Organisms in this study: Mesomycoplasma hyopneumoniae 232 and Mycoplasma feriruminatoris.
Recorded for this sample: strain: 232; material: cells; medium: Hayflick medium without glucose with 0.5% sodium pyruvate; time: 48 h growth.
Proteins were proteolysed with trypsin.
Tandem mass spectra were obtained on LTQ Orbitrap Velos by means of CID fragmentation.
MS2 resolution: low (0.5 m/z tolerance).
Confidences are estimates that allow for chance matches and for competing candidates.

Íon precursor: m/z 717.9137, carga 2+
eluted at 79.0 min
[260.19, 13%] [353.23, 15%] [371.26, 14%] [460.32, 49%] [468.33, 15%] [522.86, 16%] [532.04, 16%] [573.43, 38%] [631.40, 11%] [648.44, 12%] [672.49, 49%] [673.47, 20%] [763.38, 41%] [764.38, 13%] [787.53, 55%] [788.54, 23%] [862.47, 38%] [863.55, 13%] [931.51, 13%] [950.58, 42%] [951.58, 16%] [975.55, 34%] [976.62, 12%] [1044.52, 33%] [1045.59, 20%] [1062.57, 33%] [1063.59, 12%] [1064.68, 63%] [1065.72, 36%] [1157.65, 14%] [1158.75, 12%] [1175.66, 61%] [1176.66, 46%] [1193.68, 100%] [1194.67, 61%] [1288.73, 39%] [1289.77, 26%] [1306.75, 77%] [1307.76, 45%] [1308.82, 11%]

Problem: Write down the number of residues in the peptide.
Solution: It has 12 residues.

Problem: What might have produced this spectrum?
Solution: KLENYDVISLIK - 99%

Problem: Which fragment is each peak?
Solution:
y(2): 260.19
y(4): 460.32
y(5): 573.43
y(6): 672.49
y(7): 787.53
y(8): 950.58
y(9): 1064.68
y(10): 1193.68
y(11): 1306.75
b(3): 371.26
b(5): 648.44
b(6): 763.38
b(7): 862.47
b(8): 975.55
b(9): 1062.57
b(9) 2+: 532.04
b(10): 1175.66
b(11): 1288.73
b(3)-H2O: 353.23
b(4)-NH3: 468.33
b(5)-NH3: 631.40
b(9)-H2O: 1044.52
b(10)-H2O: 1157.65
y(6) 13C: 673.47
b(6) 13C: 764.38
y(7) 13C: 788.54
b(7) 13C: 863.55
y(8) 13C: 951.58
b(8) 13C: 976.62
b(9) 13C: 1063.59
y(9) 13C: 1065.72
b(10)-H2O 13C: 1158.75
b(10) 13C: 1176.66
y(10) 13C: 1194.67
y(11) 13C: 1307.76

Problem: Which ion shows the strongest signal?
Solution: The annotation at m/z 1193.68 is y(10), which stands for the last 10 residues (ENYDVISLIK), charge 1+.

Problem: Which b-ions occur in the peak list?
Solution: b3, b5, b6, b7, b8, b9, b10 and b11.

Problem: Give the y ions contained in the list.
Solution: y2, y4, y5, y6, y7, y8, y9, y10 and y11.

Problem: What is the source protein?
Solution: Adenine phosphoribosyltransferase (apt, Q601D6, Mesomycoplasma hyopneumoniae), residues 158 to 169.